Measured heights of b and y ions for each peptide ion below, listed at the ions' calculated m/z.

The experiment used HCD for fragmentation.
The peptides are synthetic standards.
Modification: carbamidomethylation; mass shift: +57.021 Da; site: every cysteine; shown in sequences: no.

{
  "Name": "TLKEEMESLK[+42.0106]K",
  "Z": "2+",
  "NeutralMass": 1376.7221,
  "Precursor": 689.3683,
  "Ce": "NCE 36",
  "mzs": [147.113, 215.139, 301.163, 317.218, 343.234, 430.302, 472.277, 517.334, 582.302, 601.319, 638.844, 646.377, 732.360, 777.417, 861.402, 906.460, 948.434, 1035.503, 1061.518, 1163.598],
  "intensities": [330, 220, 40, 1000, 40, 310, 210, 450, 680, 90, 50, 200, 20, 370, 20, 490, 20, 800, 40, 430],
  "annotation": ["y(1)", "b(2)", "b(5)(2+)", "y(2)", "b(3)", "y(3)", "b(4)", "y(4)", "y(9)(2+)", "b(5)", "y(10)(2+)", "y(5)", "b(6)", "y(6)", "b(7)", "y(7)", "b(8)", "y(8)", "b(9)", "y(9)"]
}

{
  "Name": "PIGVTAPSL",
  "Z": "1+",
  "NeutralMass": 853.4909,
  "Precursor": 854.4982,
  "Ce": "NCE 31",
  "mzs": [211.144, 219.134, 268.166, 316.187, 367.234, 387.224, 468.282, 488.271, 539.319, 636.372],
  "intensities": [410, 40, 750, 1000, 700, 220, 390, 60, 790, 70],
  "annotation": ["b(2)", "y(2)", "b(3)", "y(3)", "b(4)", "y(4)", "b(5)", "y(5)", "b(6)", "b(7)"]
}

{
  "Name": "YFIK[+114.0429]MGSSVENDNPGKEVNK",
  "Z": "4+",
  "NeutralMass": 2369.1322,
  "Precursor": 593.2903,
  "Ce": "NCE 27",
  "mzs": [147.113, 261.156, 311.139, 360.224, 386.222, 424.223, 443.243, 448.225, 471.231, 477.235, 489.267, 500.757, 557.778, 622.299, 649.646, 671.833, 687.341, 715.350, 736.364, 758.866, 771.436, 787.376, 797.401, 852.896, 854.423, 885.479, 1028.487, 1243.591],
  "intensities": [170, 140, 470, 50, 70, 70, 110, 50, 30, 40, 70, 40, 220, 810, 330, 280, 1000, 260, 180, 220, 190, 520, 90, 330, 140, 70, 60, 50],
  "annotation": ["y(1)", "y(2)", "b(2)", "y(3)", "y(7)(2+)", "b(3)", "y(8)(2+)", "y(12)(3+)", "b(7)(2+)", "y(13)(3+)", "y(4)", "y(9)(2+)", "y(10)(2+)", "y(11)(2+)", "y(17)(3+)", "y(12)(2+)", "y(18)(3+)", "y(13)(2+)", "y(19)(3+)", "y(14)(2+)", "y(7)", "y(15)(2+)", "b(5)", "y(16)(2+)", "b(6)", "y(8)", "b(8)", "y(11)"]
}

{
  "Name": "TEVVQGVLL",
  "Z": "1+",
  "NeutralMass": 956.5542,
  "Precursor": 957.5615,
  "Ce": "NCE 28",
  "mzs": [231.098, 245.186, 330.166, 429.234, 529.334, 557.293, 614.314, 713.383, 826.467],
  "intensities": [420, 70, 1000, 450, 310, 200, 940, 730, 200],
  "annotation": ["b(2)", "y(2)", "b(3)", "b(4)", "y(5)", "b(5)", "b(6)", "b(7)", "b(8)"]
}

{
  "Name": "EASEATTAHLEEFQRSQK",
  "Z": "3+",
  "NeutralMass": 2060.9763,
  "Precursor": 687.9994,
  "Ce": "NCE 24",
  "mzs": [201.087, 288.119, 651.333, 686.852, 737.376, 787.900, 823.418, 887.940, 922.474, 931.456],
  "intensities": [211, 105, 158, 158, 368, 842, 947, 316, 53, 1000],
  "annotation": ["b(2)", "b(3)", "y(10)(2+)", "y(11)(2+)", "y(12)(2+)", "y(13)(2+)", "y(14)(2+)", "y(15)(2+)", "y(7)", "y(16)(2+)"]
}

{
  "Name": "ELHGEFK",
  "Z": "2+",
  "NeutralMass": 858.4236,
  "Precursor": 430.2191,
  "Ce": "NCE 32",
  "mzs": [147.113, 294.181, 309.156, 365.698, 380.193, 423.224, 437.214, 480.245, 566.257, 617.304, 713.325],
  "intensities": [780, 610, 1000, 120, 170, 70, 100, 660, 90, 480, 80],
  "annotation": ["y(1)", "y(2)", "y(5)(2+)", "y(6)(2+)", "b(3)", "y(3)", "b(4)", "y(4)", "b(5)", "y(5)", "b(6)"]
}

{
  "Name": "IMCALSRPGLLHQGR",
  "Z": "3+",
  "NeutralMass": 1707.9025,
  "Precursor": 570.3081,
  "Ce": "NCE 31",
  "mzs": [175.119, 245.132, 360.199, 405.162, 439.254, 476.200, 497.258, 517.304, 560.820, 617.362, 652.881, 732.896, 798.417, 877.500],
  "intensities": [40, 70, 20, 30, 10, 10, 30, 20, 110, 190, 360, 1000, 290, 40],
  "annotation": ["y(1)", "b(2)", "y(3)", "b(3)", "y(8)(2+)", "b(4)", "y(4)", "y(9)(2+)", "y(10)(2+)", "y(11)(2+)", "y(12)(2+)", "y(13)(2+)", "y(14)(2+)", "y(8)"]
}

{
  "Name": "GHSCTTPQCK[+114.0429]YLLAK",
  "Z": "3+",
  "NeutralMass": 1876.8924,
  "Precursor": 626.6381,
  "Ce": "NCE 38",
  "mzs": [147.113, 195.088, 218.150, 282.120, 331.234, 442.150, 444.318, 543.198, 607.381, 617.834, 644.246, 1009.550, 1137.609],
  "intensities": [1000, 960, 810, 390, 380, 140, 190, 250, 310, 220, 410, 300, 120],
  "annotation": ["y(1)", "b(2)", "y(2)", "b(3)", "y(3)", "b(4)", "y(4)", "b(5)", "y(5)", "y(9)(2+)", "b(6)", "y(7)", "y(8)"]
}

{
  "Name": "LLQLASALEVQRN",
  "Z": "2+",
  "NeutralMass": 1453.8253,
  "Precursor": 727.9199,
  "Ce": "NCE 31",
  "mzs": [227.175, 289.162, 355.234, 379.711, 417.220, 468.318, 516.289, 539.355, 614.836, 626.387, 645.331, 697.424, 758.416, 829.453, 916.485, 939.551, 987.522, 1100.606, 1228.664],
  "intensities": [280, 120, 820, 20, 170, 100, 260, 80, 20, 40, 340, 50, 430, 340, 1000, 20, 900, 530, 200],
  "annotation": ["b(2)", "y(2)", "b(3)", "y(6)(2+)", "y(3)", "b(4)", "y(4)", "b(5)", "y(11)(2+)", "b(6)", "y(5)", "b(7)", "y(6)", "y(7)", "y(8)", "b(9)", "y(9)", "y(10)", "y(11)"]
}

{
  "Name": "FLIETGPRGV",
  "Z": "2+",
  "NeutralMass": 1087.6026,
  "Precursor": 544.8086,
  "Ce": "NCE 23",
  "mzs": [261.160, 374.244, 414.732, 428.262, 457.758, 471.274, 485.283, 503.286, 586.331, 604.334, 661.356, 715.373, 828.457, 941.541],
  "intensities": [750, 160, 230, 110, 20, 30, 320, 120, 520, 70, 30, 680, 1000, 60],
  "annotation": ["b(2)", "b(3)", "y(8)(2+)", "y(4)", "b(8)(2+)", "y(9)(2+)", "y(5)", "b(4)", "y(6)", "b(5)", "b(6)", "y(7)", "y(8)", "y(9)"]
}

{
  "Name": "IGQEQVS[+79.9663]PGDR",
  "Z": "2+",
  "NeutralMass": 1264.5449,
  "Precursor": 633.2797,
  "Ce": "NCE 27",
  "mzs": [171.113, 175.119, 290.146, 299.171, 347.167, 428.214, 444.220, 484.198, 548.227, 556.273, 576.738, 611.219, 655.341, 710.287, 838.345, 967.388, 1152.468],
  "intensities": [80, 200, 50, 370, 50, 230, 1000, 40, 220, 280, 180, 710, 190, 340, 160, 400, 260],
  "annotation": ["b(2)", "y(1)", "y(2)", "b(3)", "y(3)", "b(4)", "y(4)", "y(8)(2+)", "y(9)(2+)", "b(5)", "y(10)(2+)", "y(5)", "b(6)", "y(6)", "y(7)", "y(8)", "y(10)"]
}

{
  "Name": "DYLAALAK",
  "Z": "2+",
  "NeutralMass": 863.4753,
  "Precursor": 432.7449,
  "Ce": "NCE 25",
  "mzs": [147.113, 218.150, 279.098, 293.700, 331.234, 375.231, 392.182, 402.271, 463.219, 473.308, 586.392],
  "intensities": [30, 90, 460, 30, 60, 20, 70, 140, 10, 640, 1000],
  "annotation": ["y(1)", "y(2)", "b(2)", "y(6)(2+)", "y(3)", "y(7)(2+)", "b(3)", "y(4)", "b(4)", "y(5)", "y(6)"]
}

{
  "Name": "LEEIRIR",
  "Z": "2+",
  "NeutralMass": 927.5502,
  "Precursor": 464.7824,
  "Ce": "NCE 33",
  "mzs": [175.119, 243.134, 279.198, 288.203, 343.719, 372.177, 408.240, 641.362, 754.446, 815.473],
  "intensities": [1000, 310, 560, 220, 430, 100, 240, 290, 90, 160],
  "annotation": ["y(1)", "b(2)", "y(4)(2+)", "y(2)", "y(5)(2+)", "b(3)", "y(6)(2+)", "b(5)", "b(6)", "y(6)"]
}

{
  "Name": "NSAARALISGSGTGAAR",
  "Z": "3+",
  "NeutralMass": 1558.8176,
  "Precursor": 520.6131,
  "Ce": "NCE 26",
  "mzs": [175.119, 202.082, 238.135, 246.156, 273.119, 286.151, 310.162, 317.193, 338.672, 342.693, 344.156, 374.215, 382.188, 399.235, 438.730, 442.751, 471.262, 475.262, 500.258, 514.778, 532.284, 571.295, 593.812, 608.841, 619.316, 644.360, 676.337, 679.879, 684.379, 723.395, 763.369, 797.463, 876.453, 884.495, 941.516, 1028.548],
  "intensities": [70, 230, 30, 40, 70, 40, 20, 50, 40, 190, 30, 360, 130, 140, 30, 110, 20, 200, 40, 60, 580, 150, 20, 50, 360, 400, 600, 1000, 700, 250, 950, 530, 150, 110, 70, 30],
  "annotation": ["y(1)", "b(2)", "y(5)(2+)", "y(2)", "b(3)", "b(6)(2+)", "y(7)(2+)", "y(3)", "y(8)(2+)", "b(7)(2+)", "b(4)", "y(4)", "y(9)(2+)", "b(8)(2+)", "y(10)(2+)", "b(9)(2+)", "b(10)(2+)", "y(5)", "b(5)", "b(11)(2+)", "y(6)", "b(6)", "b(13)(2+)", "y(13)(2+)", "y(7)", "y(14)(2+)", "y(8)", "y(15)(2+)", "b(7)", "y(16)(2+)", "y(9)", "b(8)", "y(10)", "b(9)", "b(10)", "b(11)"]
}